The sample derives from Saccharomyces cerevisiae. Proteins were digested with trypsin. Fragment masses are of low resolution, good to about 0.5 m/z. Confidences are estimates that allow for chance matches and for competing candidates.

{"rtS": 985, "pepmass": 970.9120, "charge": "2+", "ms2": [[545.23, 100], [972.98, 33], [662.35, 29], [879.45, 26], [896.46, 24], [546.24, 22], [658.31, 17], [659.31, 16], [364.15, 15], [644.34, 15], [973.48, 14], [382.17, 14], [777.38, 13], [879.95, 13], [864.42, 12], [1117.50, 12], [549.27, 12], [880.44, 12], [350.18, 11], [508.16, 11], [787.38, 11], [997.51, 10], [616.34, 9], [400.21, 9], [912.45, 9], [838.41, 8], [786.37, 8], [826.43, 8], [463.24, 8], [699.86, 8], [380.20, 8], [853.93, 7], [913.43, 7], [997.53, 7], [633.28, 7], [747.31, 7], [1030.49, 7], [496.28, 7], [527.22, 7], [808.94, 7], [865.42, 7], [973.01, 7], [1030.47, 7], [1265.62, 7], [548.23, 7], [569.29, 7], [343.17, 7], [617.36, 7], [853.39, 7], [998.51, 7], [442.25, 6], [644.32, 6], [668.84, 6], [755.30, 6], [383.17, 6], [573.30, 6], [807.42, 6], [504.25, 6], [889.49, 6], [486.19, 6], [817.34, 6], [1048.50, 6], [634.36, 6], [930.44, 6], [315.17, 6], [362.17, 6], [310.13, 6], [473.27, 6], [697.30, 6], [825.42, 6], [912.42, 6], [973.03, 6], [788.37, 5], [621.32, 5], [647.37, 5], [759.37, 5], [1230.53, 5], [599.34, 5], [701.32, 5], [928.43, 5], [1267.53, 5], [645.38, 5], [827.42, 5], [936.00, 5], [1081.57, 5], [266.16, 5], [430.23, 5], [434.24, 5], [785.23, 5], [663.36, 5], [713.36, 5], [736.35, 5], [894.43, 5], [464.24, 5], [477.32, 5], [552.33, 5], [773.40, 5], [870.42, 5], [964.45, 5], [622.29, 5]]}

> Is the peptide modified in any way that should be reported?
Yes. Modification(s): oxidation on M16.

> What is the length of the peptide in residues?
The peptide is 16 residues long.

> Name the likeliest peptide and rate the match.
FANESLYSNEQLYESM(ox) (very strong)

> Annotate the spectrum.
545.23 -> y4, 662.35 -> b6, 546.24 -> y4+i, 658.31 -> y5, 364.15 -> y3-H2O, 644.34 -> b6-H2O, 382.17 -> y3, 549.27 -> b5, 912.45 -> b8, 786.37 -> y6, 527.22 -> y4-H2O, 1265.62 -> b11-H2O, 807.42 -> b7-H2O, 315.17 -> b3-H2O, 825.42 -> b7, 434.24 -> a4, 663.36 -> b6+i, 894.43 -> b8-H2O

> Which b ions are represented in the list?
b5, b6, b7 and b8.

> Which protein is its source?
Squalene synthase ERG9 (ERG9, P29704), residues 199 to 214.

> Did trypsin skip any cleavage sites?
It has none.

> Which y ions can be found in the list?
y3, y4, y5 and y6.